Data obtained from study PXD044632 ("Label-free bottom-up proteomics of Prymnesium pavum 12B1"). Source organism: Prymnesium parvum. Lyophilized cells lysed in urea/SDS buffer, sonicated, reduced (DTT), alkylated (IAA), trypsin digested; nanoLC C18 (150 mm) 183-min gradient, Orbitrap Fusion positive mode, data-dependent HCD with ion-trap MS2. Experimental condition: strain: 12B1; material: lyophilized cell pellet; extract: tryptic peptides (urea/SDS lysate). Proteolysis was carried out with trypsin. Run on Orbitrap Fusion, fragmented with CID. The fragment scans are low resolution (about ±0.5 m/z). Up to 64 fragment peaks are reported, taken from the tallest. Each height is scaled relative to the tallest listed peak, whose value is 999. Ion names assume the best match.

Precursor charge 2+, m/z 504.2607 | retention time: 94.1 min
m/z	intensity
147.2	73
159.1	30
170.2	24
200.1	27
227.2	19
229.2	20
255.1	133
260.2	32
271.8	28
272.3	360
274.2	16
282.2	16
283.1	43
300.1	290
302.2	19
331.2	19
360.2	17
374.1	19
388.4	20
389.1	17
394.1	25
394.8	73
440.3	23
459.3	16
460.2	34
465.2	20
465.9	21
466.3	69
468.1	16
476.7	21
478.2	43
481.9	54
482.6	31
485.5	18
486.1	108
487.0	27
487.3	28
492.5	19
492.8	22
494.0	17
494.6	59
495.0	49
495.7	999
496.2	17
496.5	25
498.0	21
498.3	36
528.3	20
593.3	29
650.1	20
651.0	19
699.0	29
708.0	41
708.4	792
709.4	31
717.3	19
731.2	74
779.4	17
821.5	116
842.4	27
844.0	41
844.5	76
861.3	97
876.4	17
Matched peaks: [(147.2, "y1"), (260.2, "y2"), (272.3, "a2"), (300.1, "b2"), (478.2, "y4"), (495.7, "prec-H2O++"), (593.3, "y5"), (708.4, "y6"), (709.4, "y6 iso1"), (821.5, "y7"), (861.3, "b7")]
Candidates, best first:
  WLDDFAIK, 99%
Mods: none; Chemical formula: C49H70N10O13; Mass error: -5.5 ppm; Cleavages seen: 6 of 7; Protein match: Apolipoprotein D (AB1Y20_021780, A0AB34JKR0); Location: 194-201; Species: Prymnesium parvum